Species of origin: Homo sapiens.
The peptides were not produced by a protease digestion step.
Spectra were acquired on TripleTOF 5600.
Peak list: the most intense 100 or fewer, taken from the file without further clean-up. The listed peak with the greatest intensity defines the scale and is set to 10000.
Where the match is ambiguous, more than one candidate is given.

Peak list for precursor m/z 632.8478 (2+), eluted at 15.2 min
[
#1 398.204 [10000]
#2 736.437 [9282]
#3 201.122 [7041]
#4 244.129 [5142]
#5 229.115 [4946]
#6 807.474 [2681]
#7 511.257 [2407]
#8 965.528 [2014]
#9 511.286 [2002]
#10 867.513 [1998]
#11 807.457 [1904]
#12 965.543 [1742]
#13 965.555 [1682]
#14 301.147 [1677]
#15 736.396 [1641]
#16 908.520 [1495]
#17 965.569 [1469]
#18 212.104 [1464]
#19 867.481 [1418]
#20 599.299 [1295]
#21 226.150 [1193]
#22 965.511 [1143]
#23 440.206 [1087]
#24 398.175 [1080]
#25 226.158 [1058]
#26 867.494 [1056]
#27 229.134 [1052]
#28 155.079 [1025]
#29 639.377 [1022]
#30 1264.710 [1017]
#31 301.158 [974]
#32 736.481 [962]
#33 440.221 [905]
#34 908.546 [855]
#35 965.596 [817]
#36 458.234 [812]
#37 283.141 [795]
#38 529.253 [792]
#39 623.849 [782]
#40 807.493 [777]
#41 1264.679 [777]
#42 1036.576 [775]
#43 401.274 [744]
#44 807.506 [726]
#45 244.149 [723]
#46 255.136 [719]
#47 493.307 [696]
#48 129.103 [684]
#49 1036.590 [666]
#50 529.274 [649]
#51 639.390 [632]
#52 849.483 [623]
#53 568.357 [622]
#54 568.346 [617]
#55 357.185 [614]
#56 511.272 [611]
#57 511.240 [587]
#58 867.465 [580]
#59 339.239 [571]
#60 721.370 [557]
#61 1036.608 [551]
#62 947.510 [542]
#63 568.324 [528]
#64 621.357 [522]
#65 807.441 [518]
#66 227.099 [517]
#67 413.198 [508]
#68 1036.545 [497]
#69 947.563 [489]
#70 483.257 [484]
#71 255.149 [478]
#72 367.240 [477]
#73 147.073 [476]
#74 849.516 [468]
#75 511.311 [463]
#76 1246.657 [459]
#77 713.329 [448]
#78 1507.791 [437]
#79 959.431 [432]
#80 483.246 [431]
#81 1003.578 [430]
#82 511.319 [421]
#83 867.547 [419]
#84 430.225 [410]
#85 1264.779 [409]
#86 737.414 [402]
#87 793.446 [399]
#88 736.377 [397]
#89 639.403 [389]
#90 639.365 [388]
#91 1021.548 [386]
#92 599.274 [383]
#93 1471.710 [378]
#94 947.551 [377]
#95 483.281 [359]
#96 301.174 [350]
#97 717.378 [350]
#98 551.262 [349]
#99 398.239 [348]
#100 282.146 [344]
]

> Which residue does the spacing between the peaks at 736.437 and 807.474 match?
The interval measures 71.037 and matches alanine (A), residue mass 71.037.

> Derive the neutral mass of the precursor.
Applying (m/z − 1.00728) × 2 yields 1263.681 Da.

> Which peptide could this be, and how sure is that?
DLAGTAPKLPGPQ
Match confidence: 99%

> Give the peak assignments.
201.122 a2, 227.099 y2-NH3, 229.115 b2, 244.129 y2, 282.146 b3-H2O, 283.141 y3-H2O, 301.147 y3, 339.239 internal PKL, 398.204 y4, 398.239 internal TAPK, 440.221 b5-H2O, 483.281 y10++, 511.257 b6-H2O, 511.286 y5, 529.253 b6, 623.849 p-H2O++, 639.377 y6, 736.396 b8-H2O, 736.437 y7, 807.474 y8, 849.483 b9-H2O, 867.494 b9, 908.520 y9, 947.510 b10-NH3, 965.543 y10, 1036.576 y11

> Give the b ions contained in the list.
b2, b6 and b9.

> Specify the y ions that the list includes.
y2, y3, y4, y5, y6, y7, y8, y9, y10 and y11.

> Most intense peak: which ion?
The ion observed at m/z 398.204 is y4. It represents the last 4 residues (PGPQ), charge 1+.

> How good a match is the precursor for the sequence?
The theoretical m/z is 632.8484, which gives an error of -1.0 ppm.